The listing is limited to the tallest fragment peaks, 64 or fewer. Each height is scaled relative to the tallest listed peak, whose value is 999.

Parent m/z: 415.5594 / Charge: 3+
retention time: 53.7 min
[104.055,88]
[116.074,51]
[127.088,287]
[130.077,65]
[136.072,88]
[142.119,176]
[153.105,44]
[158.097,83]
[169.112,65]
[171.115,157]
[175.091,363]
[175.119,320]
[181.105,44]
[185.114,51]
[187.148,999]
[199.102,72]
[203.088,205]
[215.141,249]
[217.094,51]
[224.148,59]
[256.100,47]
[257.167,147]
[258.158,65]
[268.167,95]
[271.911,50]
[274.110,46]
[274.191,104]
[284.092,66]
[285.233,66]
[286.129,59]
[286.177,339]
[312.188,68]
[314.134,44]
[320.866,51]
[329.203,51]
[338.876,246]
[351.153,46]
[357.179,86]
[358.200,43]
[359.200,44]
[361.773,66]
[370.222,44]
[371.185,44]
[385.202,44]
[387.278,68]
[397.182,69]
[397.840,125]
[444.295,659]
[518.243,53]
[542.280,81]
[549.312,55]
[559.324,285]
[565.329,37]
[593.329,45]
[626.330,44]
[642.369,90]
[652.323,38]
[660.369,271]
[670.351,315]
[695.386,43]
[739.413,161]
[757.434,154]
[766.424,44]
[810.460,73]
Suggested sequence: TIAMAPTDGLVR - firm, 99%
Mods: none; Monoisotopic mass: 1243.6595 Da; Precursor error: -2.5 ppm; Share of listed intensity explained: 50%; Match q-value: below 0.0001; From protein: ATP synthase subunit beta (atpD, P42464); Position in protein: 71-82; Protein's organism: Corynebacterium glutamicum; Observed mass: 1243.656 Da
Fragment annotation: M immonium 104.055; y(1)+ 175.119; a(2)+ 187.148; b(2)+ 215.141; y(2)-NH3+ 257.167; b(3)-H2O+ 268.167; y(2)+ 274.191; b(3)+ 286.177; y(3)+ 387.278; y(4)+ 444.295; y(5)+ 559.324; y(6)-H2O+ 642.369; y(6)+ 660.369; y(7)-H2O+ 739.413; y(7)+ 757.434; y(8)-H2O+ 810.460

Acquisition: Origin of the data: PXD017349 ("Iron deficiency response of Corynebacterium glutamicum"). The sample analysed here came from Corynebacterium glutamicum ATCC 13032. Sample details: strain: ATCC 13032; genotype: wild type; material: cells; medium: glucose minimal medium; time: late exponential phase; treatment: regular iron; dose: 36 µM iron. Peptides were produced with trypsin as the protease. The peptides were measured on TripleTOF 6600.